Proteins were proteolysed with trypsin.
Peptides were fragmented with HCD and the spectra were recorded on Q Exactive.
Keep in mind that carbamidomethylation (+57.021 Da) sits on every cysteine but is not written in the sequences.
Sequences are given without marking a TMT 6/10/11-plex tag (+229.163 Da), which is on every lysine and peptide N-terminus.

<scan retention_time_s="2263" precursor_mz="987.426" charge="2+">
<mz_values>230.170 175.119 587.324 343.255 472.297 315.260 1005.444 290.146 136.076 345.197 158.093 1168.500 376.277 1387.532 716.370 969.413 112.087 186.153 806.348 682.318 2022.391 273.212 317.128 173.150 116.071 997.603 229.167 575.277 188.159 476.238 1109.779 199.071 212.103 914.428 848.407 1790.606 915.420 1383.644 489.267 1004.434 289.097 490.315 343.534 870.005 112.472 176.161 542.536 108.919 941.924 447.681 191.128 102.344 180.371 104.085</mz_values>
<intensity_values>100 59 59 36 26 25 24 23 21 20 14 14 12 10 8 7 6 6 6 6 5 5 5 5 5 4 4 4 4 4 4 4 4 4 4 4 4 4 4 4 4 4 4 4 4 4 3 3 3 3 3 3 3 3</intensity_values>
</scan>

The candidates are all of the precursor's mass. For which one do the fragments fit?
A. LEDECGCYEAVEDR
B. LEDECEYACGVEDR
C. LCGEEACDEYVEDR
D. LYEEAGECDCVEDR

Choose B, LEDECEYACGVEDR. How many b and y ions match? 7 for A, 12 for B, 3 for C and 3 for D.

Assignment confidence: 0.99
Fragment assignments:
immonium R-NH3: 112.09
immonium Y: 136.08
y_1-NH3: 158.09
y_1: 175.12
cleaved tag: 230.17
internal-ACG: 289.10
y_2: 290.15
a_1: 315.26
internal-CGV: 317.13
b_1: 343.26
b_2: 472.30
y_5: 575.28
b_3: 587.32
b_4: 716.37
y_7: 806.35
y_8: 969.41
b_6: 1005.44
b_7: 1168.50
y_11: 1387.53